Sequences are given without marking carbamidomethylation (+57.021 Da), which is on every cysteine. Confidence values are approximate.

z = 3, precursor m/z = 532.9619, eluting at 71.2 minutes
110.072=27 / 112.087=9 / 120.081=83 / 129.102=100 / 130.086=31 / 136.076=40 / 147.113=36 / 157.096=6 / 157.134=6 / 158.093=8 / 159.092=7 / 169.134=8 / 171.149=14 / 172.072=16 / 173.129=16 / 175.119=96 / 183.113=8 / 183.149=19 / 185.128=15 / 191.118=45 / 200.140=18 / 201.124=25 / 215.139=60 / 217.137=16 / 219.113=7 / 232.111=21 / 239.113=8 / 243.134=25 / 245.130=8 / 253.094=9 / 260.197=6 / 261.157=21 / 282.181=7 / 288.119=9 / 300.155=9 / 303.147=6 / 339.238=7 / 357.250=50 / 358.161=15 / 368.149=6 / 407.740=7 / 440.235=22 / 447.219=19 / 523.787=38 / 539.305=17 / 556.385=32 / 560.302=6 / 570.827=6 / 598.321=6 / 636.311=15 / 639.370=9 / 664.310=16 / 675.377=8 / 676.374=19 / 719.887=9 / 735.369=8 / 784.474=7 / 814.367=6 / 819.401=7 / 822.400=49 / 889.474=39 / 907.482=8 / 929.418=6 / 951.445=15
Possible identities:
1) AFTHDLENLAKPLK (near certain)
Monoisotopic mass: 1595.8671 Da; Precursor mass error: -2.0 ppm; Protein match: Src kinase-associated phosphoprotein 2 (NEMVEDRAFT_v1g238787, A7RJQ6); Precursor neutral mass: 1595.864 Da
Peak assignments: 110.072 immonium H; 120.081 immonium F; 129.102 y1-H2O; 130.086 y1-NH3; 147.113 y1; 191.118 a2; 219.113 b2; 260.197 y2; 339.238 y3-H2O; 357.250 y3; 358.161 internal-DLE; 556.385 y5; 570.827 y10^2; 639.370 y11^2; 814.367 b7

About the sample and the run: The specimen is from Nematostella vectensis. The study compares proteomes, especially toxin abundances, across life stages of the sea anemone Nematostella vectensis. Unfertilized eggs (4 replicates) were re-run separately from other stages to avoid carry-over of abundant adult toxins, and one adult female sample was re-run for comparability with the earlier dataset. Peptides were generated by digestion with trypsin. Measured on Q Exactive (HCD).